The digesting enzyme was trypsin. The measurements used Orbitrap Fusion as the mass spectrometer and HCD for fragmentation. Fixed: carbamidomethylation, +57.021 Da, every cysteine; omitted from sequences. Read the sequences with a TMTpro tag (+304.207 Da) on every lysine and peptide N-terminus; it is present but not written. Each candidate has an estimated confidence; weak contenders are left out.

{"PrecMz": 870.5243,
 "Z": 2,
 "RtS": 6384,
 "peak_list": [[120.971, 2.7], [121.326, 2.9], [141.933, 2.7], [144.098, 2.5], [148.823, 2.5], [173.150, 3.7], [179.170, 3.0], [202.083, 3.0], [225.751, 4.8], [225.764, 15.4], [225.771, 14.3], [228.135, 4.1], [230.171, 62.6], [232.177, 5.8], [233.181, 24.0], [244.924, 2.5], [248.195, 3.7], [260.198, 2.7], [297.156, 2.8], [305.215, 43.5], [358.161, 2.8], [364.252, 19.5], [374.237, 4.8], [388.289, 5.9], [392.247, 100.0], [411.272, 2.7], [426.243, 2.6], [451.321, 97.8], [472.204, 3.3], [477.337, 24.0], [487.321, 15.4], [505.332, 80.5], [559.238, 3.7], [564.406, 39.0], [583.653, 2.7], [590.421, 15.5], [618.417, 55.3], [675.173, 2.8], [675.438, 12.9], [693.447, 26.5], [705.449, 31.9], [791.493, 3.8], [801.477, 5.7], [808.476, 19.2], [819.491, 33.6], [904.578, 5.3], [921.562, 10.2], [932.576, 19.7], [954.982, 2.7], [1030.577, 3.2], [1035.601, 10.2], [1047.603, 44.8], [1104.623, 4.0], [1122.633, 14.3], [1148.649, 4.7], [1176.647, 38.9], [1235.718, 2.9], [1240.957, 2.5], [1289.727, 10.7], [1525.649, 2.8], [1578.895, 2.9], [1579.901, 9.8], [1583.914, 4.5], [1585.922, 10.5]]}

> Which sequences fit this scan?
SLLSNLDEIK [99%]

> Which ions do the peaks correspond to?
202.083 int SN
228.135 int NL
305.215 intact tag
358.161 int LDE
364.252 a1
392.247 b1
451.321 y1
472.204 int NLDE
477.337 a2
487.321 b2-H2O
505.332 b2
564.406 y2
590.421 a3
618.417 b3
675.438 y3-H2O
693.447 y3
705.449 b4
791.493 a5
801.477 b5-H2O
808.476 y4
819.491 b5
904.578 a6
921.562 y5
932.576 b6
1030.577 b7-NH3
1035.601 y6
1047.603 b7
1104.623 y7-H2O
1122.633 y7
1148.649 a8
1176.647 b8
1235.718 y8
1289.727 b9

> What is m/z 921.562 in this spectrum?
For m/z 921.562, the assignment is y5: the last 5 residues (LDEIK), charge 1+.

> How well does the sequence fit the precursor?
+0.8 ppm, based on a calculated m/z of 870.5236.